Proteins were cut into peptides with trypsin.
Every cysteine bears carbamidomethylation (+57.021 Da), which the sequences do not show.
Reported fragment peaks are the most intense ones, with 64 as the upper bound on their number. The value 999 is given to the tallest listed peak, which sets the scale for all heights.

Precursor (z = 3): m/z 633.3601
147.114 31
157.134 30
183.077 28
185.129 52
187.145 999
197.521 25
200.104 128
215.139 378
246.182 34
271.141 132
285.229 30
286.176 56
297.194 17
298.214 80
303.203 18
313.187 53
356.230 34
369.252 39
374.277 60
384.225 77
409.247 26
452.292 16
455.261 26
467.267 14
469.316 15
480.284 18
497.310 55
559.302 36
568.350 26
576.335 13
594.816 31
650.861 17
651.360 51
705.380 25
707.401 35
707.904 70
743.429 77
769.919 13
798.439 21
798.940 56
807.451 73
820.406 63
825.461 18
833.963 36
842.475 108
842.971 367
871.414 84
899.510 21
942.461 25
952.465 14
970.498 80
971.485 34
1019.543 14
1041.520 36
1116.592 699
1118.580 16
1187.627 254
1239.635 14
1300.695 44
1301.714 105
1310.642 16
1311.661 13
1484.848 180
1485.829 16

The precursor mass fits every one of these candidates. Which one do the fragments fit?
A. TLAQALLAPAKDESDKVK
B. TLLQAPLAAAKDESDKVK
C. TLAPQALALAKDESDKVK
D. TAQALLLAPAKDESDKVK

Chosen: A (TLAQALLAPAKDESDKVK). Series b and y, matched ions: 15 for A, 9 for B, 10 for C and 12 for D.

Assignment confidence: 0.99
Ions assigned: 147.114 = y1; 157.134 = LA-CO internal; 185.129 = LA internal; 187.145 = a2; 200.104 = AQ internal; 215.139 = b2; 246.182 = y2; 271.141 = AQA internal; 286.176 = b3; 297.194 = PAK internal; 298.214 = ALL internal; 313.187 = LAQ internal; 369.252 = ALLA internal; 374.277 = y3; 384.225 = LAQA internal; 467.267 = b5-H2O; 576.335 = y5; 650.861 = y12^2; 705.380 = y6; 707.401 = y13^2; 798.439 = y15-NH3^2; 820.406 = y7; 833.963 = y16-NH3^2; 842.475 = y16^2; 1019.543 = y9; 1116.592 = y10; 1187.627 = y11; 1484.848 = y14